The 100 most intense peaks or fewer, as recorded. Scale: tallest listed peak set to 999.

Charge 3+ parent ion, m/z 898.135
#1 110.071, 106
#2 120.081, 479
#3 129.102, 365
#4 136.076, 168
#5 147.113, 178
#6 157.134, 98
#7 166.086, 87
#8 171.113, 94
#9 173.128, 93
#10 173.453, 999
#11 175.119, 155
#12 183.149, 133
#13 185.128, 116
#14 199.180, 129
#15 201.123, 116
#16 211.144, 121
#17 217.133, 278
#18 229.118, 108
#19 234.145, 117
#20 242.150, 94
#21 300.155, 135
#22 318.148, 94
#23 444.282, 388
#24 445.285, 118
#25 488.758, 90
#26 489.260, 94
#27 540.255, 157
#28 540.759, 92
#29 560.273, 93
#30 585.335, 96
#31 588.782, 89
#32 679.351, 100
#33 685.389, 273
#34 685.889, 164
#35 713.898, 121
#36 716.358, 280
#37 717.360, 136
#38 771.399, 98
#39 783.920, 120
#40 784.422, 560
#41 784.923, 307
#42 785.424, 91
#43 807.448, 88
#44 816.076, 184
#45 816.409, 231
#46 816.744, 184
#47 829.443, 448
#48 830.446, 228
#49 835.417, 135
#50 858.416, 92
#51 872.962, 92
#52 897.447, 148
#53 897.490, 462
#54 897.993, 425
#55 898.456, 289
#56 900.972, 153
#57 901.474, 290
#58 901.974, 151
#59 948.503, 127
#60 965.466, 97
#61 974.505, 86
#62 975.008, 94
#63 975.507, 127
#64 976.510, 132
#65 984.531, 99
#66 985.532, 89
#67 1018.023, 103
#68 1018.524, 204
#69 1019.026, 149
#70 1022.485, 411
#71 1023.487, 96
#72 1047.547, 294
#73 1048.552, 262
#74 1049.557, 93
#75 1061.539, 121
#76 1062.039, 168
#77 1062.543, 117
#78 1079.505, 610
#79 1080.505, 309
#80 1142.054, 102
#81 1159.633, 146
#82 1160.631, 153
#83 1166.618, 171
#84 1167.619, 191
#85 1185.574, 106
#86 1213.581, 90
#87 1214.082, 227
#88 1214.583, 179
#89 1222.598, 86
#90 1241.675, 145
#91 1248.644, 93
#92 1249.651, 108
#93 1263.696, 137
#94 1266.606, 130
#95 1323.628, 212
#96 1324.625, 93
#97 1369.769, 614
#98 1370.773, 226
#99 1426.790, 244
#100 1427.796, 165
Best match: AIVH[Carbamidomethyl]AGMGNGNPFPLTQDALADAVKK [speculative] or AIVHAGM[Carbamidomethyl]GNGNPFPLTQDALADAVKK [speculative]
Precursor neutral mass: 2691.383 Da
Annotation for the first candidate:
  110.07 immonium H
  120.08 immonium F
  129.10 y1-H2O
  147.11 y1
  157.13 a2
  185.13 b2
  300.16 int DAL
  540.26 b11 2+
  540.76 b11 2+ isotope
  588.78 b12 2+
  685.39 y13 2+
  685.89 y13 2+ isotope
  807.45 y15 2+
  965.47 b10
  1079.51 b11
  1080.51 b11 isotope
  1159.63 y11
  1160.63 y11 isotope
  1323.63 b13
  1324.63 b13 isotope
  1369.77 y13
  1370.77 y13 isotope

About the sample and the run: Organisms in this study: Sulfurospirillum multivorans and Sulfurospirillum cavolei NBRC 109482. The enzyme used for digestion was trypsin. Spectra were acquired by HCD fragmentation; the instrument was Orbitrap Fusion.